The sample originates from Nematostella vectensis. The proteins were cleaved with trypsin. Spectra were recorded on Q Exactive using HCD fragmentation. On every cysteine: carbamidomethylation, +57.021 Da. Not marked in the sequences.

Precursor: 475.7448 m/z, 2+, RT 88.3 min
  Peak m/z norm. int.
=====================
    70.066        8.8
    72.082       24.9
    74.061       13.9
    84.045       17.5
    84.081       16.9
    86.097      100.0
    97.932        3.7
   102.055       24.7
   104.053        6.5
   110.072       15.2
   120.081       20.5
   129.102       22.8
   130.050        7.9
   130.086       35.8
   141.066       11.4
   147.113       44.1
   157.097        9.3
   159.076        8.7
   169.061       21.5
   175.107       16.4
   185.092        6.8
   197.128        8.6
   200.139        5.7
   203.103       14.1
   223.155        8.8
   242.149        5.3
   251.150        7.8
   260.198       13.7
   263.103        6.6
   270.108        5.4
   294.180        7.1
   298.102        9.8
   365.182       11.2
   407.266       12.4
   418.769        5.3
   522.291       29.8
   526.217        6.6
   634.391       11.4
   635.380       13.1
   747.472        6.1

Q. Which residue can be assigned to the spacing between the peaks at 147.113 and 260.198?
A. The residue matching the gap of 113.085 is leucine or isoleucine (L/I), residue mass 113.084.

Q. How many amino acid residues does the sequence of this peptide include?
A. Number of residues: 8.

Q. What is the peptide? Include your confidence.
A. EGELDFLK
Confidence in the match: 99%
Runners-up: none close

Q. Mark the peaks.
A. imm. L/I at 86.10; y1 at 147.11; y1-NH3 at 130.09; y4 at 522.29; a1 at 102.06; y1-H2O at 129.10; b2-H2O at 169.06; imm. F at 120.08; imm. E-H2O at 84.05; imm. K-NH3 at 84.08; y2 at 260.20; y5 at 635.38; y3 at 407.27; b3-H2O at 298.10; a2 at 159.08; int(DF) at 263.10; b5-H2O at 526.22

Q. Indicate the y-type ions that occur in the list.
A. y1, y2, y3, y4 and y5.